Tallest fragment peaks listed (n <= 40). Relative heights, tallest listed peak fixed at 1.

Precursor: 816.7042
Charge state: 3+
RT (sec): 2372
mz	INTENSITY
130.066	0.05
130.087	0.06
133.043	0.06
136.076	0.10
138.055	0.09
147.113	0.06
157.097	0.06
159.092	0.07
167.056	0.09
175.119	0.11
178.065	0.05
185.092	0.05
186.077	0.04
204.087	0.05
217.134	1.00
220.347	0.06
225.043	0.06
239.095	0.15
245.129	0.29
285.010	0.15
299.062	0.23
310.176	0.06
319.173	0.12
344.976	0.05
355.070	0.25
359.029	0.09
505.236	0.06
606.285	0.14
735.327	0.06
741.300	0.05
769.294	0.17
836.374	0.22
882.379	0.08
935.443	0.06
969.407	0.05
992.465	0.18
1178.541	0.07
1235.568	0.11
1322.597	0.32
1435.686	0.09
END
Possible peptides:
  PFPSGTEC[Carbamidomethyl]HISGWGVTETGEGSR | 99%
PTMs: carbamidomethylation on C8; Calculated mass: 2447.0812 Da; Mass error: +3.9 ppm; Intensity explained: 60%; Backbone bonds with an ion: 13 of 22; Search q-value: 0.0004; From protein: Factor VII-activating protease (HABP2, A0A5F5PJC3); Residues: 399-421; Peptide ends: one end was not made by the enzyme; Order taken from the database: P1-F2, P3-H9, G19-E20, G21-S22
Peak labels: 175.119 y1+, 319.173 y3+, 505.236 y5+, 606.285 y6+, 735.327 y7+, 836.374 y8+, 935.443 y9+, 992.465 y10+, 1178.541 y11+, 1235.568 y12+, 1322.597 y13+, 1435.686 y14+, 245.129 b2+, 217.134 a2+, 157.097 internal GV, 185.092 internal PS, 133.043 Imm-C(cam), 159.092 Imm-W

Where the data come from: Sample source (organism): Equus caballus. Sample details: material: synovial fluid; health: osteochondrosis; extract: ProteoMiner low-abundance protein enrichment, on-bead tryptic digest. Protein digestion was performed with trypsin. Measured on Q Exactive.